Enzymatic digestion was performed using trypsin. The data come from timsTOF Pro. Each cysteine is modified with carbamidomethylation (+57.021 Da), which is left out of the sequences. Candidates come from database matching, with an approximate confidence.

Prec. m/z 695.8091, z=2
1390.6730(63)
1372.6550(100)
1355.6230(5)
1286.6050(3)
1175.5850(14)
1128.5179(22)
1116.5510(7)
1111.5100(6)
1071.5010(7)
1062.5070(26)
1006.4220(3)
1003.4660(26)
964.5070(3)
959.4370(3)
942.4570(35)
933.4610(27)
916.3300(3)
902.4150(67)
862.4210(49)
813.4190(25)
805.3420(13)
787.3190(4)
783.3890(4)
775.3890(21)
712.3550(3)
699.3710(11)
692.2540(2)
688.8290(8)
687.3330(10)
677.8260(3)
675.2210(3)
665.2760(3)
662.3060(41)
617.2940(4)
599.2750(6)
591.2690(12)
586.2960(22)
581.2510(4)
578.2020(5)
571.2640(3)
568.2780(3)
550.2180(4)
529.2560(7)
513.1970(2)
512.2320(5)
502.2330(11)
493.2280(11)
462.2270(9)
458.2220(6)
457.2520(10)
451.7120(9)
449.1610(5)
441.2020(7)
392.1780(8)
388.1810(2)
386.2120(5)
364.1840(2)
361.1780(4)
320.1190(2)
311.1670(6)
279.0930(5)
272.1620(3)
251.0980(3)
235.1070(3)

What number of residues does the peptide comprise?
Peptide length = 12 residues.

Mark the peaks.
386.21: y3, 457.25: y4, 586.30: y5, 699.37: y6, 813.42: y7, 942.46: y8, 1071.50: y9, 1128.52: y10, 320.12: b3, 449.16: b4, 578.20: b5, 692.25: b6, 805.34: b7, 568.28: y5-H2O, 1111.51: y10-NH3, 675.22: b6-NH3, 787.32: b7-H2O, 235.11: a2

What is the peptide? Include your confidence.
DFGEENLEANPR
Estimated confidence: secure, 99%

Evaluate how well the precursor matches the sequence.
Using the theoretical m/z of 695.8153, one obtains an error of -8.9 ppm.

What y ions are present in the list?
y3, y4, y5, y6, y7, y8, y9 and y10.

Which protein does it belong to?
1-phosphatidylinositol-4-phosphate 5-kinase (PDIGIT_LOCUS11575, A0A9W4UPJ3), residues 519 to 530.